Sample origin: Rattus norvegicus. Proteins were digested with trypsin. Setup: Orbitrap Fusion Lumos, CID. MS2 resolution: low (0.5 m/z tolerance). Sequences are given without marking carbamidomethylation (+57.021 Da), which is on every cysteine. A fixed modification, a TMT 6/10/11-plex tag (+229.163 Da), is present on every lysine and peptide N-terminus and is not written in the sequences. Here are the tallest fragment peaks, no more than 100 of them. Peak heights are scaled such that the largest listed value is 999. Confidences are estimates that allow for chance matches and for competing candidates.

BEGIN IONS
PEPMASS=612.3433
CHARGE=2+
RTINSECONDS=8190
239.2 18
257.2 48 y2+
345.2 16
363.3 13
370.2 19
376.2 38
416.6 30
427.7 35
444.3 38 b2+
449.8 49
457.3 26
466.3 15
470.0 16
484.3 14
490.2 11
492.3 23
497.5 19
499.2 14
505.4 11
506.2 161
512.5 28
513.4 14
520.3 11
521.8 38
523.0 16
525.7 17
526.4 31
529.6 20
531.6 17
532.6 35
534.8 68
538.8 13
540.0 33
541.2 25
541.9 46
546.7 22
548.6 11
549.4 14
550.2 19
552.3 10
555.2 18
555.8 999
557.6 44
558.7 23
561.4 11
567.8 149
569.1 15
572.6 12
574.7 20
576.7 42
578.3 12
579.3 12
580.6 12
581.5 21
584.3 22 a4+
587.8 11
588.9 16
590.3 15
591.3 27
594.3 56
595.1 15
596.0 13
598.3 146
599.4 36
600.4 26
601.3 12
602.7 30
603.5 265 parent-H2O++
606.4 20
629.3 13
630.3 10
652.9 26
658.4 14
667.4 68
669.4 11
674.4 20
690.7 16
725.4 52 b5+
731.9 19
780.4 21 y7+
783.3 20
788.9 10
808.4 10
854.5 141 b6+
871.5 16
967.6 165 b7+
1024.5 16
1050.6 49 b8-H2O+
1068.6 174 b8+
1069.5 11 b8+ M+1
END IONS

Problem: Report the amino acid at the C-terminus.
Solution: Histidine (H).

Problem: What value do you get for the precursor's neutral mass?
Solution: Neutral mass = 2 × (m/z − 1.00728) = 1222.672 Da.

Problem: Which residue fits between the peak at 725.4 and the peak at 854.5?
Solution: The gap equals 129.1 and corresponds to glutamate (E), which has a residue mass of 129.0.

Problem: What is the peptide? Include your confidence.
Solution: DVPAIEITH 0.99

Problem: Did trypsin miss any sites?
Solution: No missed sites.

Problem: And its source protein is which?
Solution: Amine oxidase [flavin-containing] A (Maoa, P21396), residues 480 to 488.